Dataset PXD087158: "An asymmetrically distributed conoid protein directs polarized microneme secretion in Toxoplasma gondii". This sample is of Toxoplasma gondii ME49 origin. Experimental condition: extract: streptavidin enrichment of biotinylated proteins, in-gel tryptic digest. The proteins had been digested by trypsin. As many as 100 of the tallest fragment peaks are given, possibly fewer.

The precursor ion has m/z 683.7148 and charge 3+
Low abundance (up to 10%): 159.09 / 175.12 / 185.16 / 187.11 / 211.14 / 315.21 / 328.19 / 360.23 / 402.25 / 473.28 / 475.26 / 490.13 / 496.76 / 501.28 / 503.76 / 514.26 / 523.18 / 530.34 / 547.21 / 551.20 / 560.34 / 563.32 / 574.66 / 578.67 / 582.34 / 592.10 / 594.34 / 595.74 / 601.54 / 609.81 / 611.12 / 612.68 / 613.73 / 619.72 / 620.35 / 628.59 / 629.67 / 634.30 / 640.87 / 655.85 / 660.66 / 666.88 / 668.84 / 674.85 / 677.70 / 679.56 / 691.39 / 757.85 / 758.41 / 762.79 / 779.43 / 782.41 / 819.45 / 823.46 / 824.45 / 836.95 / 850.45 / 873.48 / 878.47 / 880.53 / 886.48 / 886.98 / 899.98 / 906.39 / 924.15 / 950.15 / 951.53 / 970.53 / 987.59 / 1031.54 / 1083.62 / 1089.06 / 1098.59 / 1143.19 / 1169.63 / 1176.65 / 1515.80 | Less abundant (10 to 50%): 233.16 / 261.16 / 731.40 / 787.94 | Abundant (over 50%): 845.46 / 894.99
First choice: FLVDIERPLFQAFAQVR (almost certain)
Modifications: none
Precursor error: +0.9 ppm
Share of listed intensity explained: 83%
Bond coverage: 15 of 16
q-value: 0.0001
Residues the ladder does not order: Q15-V16
Matched peaks: 175.12 y1, 402.25 y3, 473.28 y4, 620.35 y5, 691.39 y6, 819.45 y7, 1176.65 y10, 666.88 y11++, 731.40 y12++, 787.94 y13++, 845.46 y14++, 894.99 y15++, 951.53 y16++, 261.16 b2, 360.23 b3, 475.26 b4, 873.48 b7, 970.53 b8, 1083.62 b9, 824.45 b14++, 779.43 y13-NH3++, 836.95 y14-NH3++, 886.48 y15-NH3++, 233.16 a2, 211.14 int. PL, 328.19 int. LVD, 514.26 int. DIER, 886.98 y15-NH3++ isotope